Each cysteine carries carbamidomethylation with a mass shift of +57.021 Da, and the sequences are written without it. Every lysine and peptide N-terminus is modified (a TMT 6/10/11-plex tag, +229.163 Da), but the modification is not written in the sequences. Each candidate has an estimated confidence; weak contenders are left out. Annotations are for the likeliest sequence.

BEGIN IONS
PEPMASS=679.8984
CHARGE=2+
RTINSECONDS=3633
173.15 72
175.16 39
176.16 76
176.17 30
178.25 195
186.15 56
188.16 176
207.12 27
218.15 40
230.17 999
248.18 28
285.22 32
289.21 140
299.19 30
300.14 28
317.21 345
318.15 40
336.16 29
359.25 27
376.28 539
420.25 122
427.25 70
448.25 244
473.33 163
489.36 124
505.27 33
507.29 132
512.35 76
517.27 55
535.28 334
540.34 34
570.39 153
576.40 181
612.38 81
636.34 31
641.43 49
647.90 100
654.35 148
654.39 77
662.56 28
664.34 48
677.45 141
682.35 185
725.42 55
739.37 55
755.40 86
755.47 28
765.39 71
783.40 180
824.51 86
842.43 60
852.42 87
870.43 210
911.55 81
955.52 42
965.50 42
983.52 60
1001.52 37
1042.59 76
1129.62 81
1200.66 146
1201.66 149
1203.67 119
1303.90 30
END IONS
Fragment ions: 376.28 -> y(1) +K | 489.36 -> y(2) +I | 576.40 -> y(3) +S | 677.45 -> y(4) +T | 824.51 -> y(5) +F | 911.55 -> y(6) +S | 1042.59 -> y(7) +M | 317.21 -> b(1) +S | 448.25 -> b(2) +M | 535.28 -> b(3) +S | 682.35 -> b(4) +F | 783.40 -> b(5) +T | 870.43 -> b(6) +S | 983.52 -> b(7) +I | 359.25 -> y(1)-NH3 | 517.27 -> b(3)-H2O | 664.34 -> b(4)-H2O | 765.39 -> b(5)-H2O | 852.42 -> b(6)-H2O | 965.50 -> b(7)-H2O | 289.21 -> a(1) | 420.25 -> a(2) | 507.29 -> a(3) | 654.35 -> a(4) | 755.40 -> a(5) | 842.43 -> a(6) | 955.52 -> a(7) | 318.15 -> internal SFT-H2O | 336.16 -> internal SFT | 230.17 -> intact tag
Proposed peptides:
1. SMSFTSIK 0.99
Precursor mass error: +10.4 ppm
Explained intensity: 67%
Bond coverage: 7 of 7
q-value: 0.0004
Species: Desulfitobacterium hafniense
Neutral mass: 1357.782 Da

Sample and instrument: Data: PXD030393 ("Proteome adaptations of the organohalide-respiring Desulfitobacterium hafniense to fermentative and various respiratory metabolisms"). Species sampled: Desulfitobacterium hafniense DCB-2. Proteins were cut into peptides with trypsin. The measurements used Orbitrap Fusion Lumos as the mass spectrometer and HCD for fragmentation.